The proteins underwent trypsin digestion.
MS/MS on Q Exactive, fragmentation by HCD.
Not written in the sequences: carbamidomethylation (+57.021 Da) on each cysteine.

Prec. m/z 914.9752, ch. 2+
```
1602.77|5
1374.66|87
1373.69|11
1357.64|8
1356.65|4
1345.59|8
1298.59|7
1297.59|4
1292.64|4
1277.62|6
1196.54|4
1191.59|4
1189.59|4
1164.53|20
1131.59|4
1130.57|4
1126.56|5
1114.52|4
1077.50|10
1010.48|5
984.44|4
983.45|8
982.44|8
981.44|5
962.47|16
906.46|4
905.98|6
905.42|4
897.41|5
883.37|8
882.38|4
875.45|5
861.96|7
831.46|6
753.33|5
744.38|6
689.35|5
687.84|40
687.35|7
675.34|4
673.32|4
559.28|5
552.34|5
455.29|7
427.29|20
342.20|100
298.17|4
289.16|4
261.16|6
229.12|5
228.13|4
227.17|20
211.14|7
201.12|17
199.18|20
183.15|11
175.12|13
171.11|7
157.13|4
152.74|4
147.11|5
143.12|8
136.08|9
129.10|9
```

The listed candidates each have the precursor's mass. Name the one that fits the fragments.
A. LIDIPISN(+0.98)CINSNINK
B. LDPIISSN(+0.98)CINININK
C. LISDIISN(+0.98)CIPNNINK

(A)
Number of matched b and y ions: 15 for A, 5 for B and 5 for C.

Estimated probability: 99%
Explained peaks: 129.10 is y1-H2O, 147.11 is y1, 183.15 is IP-CO internal, 199.18 is a2, 201.12 is IS internal, 211.14 is IP internal, 227.17 is b2, 228.13 is IN internal, 229.12 is ID internal, 261.16 is y2, 298.17 is PIS internal, 342.20 is b3, 427.29 is a4, 455.29 is b4, 552.34 is b5, 687.84 is y12++, 689.35 is y6, 744.38 is y13++, 905.98 is prec-H2O++, 906.46 is prec-NH3++, 962.47 is y8, 1010.48 is b9-NH3, 1077.50 is y9, 1164.53 is y10, 1277.62 is y11, 1356.65 is y12-H2O, 1357.64 is y12-NH3, 1374.66 is y12, 1602.77 is y14